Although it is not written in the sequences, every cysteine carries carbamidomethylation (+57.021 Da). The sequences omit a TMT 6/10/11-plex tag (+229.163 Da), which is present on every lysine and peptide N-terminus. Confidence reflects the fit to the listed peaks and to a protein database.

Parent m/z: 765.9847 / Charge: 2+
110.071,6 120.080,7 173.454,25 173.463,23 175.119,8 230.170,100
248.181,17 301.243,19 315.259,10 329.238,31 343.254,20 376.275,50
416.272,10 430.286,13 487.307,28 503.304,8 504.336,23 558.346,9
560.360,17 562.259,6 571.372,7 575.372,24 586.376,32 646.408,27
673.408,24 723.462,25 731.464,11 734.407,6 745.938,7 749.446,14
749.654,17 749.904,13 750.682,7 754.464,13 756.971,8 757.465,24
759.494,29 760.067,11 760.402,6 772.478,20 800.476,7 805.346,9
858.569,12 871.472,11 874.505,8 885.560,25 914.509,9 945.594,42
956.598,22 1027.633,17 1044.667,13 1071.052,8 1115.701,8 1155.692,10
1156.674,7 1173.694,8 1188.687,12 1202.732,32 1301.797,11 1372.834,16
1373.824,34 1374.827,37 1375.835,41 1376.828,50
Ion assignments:
376.275: y1 +K
504.336: y2 +Q
575.372: y3 +A
646.408: y4 +A
759.494: y5 +L
858.569: y6 +V
945.594: y7 +S
1044.667: y8 +V
1115.701: y9 +A
1202.732: y10 +S
329.238: b1 +V
416.272: b2 +S
487.307: b3 +A
586.376: b4 +V
673.408: b5 +S
772.478: b6 +V
885.560: b7 +L
956.598: b8 +A
1027.633: b9 +A
1155.692: b10 +Q
754.464: b6-H2O
301.243: a1
757.465: p-NH3++
230.170: intact tag
Sequence: VSAVSVLAAQK (prob. 99%)
Modifications: only the fixed ones
Chemical formula: C63[13C]8H125N15[15N]2O19
Theoretical neutral mass: 1529.9547 Da
Intensity explained: 53%
Backbone bonds with an ion: 10 of 10
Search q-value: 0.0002
From protein: Centrosome-associated protein ALMS1 (ALMS1, Q8TCU4)
Location: 934-944
Species: Homo sapiens
Neutral mass: 1529.955 Da
Residues the ladder does not order: none

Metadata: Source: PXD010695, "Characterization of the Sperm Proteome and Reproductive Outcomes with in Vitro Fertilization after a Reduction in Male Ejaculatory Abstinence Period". Source species: Homo sapiens. Proteolysis was carried out with trypsin. Instrument = Orbitrap Fusion; fragmentation = HCD.